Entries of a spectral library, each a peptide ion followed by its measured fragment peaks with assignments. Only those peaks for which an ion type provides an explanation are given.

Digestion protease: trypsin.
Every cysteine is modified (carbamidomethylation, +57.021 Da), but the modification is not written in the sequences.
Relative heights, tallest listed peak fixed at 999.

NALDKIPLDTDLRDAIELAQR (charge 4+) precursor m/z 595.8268
175.119,"92" <y1>
185.129,"22" <int(AL)>
186.087,"50" <b2>
244.129,"82" <int(DK)>
299.167,"29" <b3>
470.296,"51" <int(LDKI)>
487.298,"73" <y4>
616.337,"55" <y5>
655.372,"33" <b6>
700.874,"142" <y12 2+>
814.939,"46" <y14 2+>
1184.674,"807" <y10>
1515.773,"281" <y13>
1725.911,"999" <y15>
Confidence in the match: 0.99

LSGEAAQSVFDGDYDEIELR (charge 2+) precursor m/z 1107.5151
158.092,"77" <y1-NH3>
159.077,"44" <int(GE-CO)>
175.119,"501" <y1>
187.071,"53" <int(GE)>
201.087,"83" <int(EA)>
201.123,"63" <b2>
240.134,"63" <b3-H2O>
258.107,"69" <int(GEA)>
263.102,"129" <int(FD)>
288.203,"126" <y2>
417.244,"73" <y3>
530.330,"79" <y4>
659.370,"360" <y5>
774.398,"91" <y6>
937.466,"432" <y7>
1109.505,"999" <y9>
1224.536,"111" <y10>
1371.599,"435" <y11>
1470.685,"179" <y12>
1557.696,"169" <y13>
Confidence in the match: 0.98